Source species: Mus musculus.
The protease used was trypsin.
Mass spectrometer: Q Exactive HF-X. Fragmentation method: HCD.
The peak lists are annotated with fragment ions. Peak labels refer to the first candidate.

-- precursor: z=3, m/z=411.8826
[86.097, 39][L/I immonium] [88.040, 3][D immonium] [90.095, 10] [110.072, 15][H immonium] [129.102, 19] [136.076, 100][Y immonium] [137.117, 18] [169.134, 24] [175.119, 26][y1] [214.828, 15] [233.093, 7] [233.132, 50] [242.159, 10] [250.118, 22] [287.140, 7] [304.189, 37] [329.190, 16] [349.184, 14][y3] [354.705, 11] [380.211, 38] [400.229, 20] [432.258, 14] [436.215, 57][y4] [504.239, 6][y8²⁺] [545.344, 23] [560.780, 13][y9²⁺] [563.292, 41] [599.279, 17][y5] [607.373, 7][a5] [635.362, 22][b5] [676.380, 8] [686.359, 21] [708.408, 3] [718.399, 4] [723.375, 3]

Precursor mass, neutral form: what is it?
1232.626 Da. Working: subtract the proton mass 1.00728 from the m/z, then multiply by 3.

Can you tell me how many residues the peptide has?
Residue count: 10.

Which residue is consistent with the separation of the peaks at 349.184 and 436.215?
The residue matching the gap of 87.031 is serine (S), residue mass 87.032.

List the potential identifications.
1. LIRDHYSSSR (0.99)

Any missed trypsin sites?
1 left uncut: after R3.